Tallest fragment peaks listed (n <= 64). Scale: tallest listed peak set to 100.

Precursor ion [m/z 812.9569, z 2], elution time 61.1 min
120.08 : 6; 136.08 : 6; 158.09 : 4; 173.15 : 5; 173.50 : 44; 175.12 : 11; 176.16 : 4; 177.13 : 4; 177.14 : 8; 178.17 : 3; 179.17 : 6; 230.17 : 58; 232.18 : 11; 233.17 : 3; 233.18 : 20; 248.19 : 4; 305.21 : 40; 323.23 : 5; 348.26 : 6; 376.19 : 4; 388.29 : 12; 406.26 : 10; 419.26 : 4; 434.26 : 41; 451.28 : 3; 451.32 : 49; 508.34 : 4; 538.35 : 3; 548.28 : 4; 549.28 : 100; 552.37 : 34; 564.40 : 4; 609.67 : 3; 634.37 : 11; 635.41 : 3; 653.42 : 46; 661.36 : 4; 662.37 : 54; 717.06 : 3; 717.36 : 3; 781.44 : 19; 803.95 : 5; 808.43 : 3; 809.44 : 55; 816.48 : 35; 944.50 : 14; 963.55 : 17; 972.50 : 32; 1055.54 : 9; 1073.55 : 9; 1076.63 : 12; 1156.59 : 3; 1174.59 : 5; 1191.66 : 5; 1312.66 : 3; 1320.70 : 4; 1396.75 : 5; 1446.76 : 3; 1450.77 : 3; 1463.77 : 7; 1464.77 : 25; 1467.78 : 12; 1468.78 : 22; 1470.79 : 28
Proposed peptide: [TMTpro]-EDLFYTTK[TMTpro], 99%
Elemental formula: C63[13C]14H119N11[15N]4O22 | Mass error: -0.8 ppm | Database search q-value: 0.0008 | Precursor neutral mass: 1623.899 Da
What each peak is: b_2 549.28, b_4 809.44, b_3 662.37, y_1 451.32, y_3 653.42, b_1 434.26, intact tag 305.21, y_4 816.48, y_2 552.37, b_5 972.50, a_4 781.44, y_5 963.55, a_5 944.50, y_6 1076.63, a_3 634.37, a_1 406.26, b_6 1073.55, b_6-H2O 1055.54, immonium Y 136.08, immonium F 120.08, y_7 1191.66, p-H2O^2+ 803.95, b_7 1174.59, int(DLF) 376.19, b_7-H2O 1156.59, y_3-H2O 635.41

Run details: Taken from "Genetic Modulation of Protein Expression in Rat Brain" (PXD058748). This one is from Rattus norvegicus. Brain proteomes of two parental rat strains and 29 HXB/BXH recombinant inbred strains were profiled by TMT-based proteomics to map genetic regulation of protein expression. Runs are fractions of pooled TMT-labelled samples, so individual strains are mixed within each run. The sample: material: whole brain. The protease here was trypsin. Instrument = Orbitrap Fusion; fragmentation = HCD.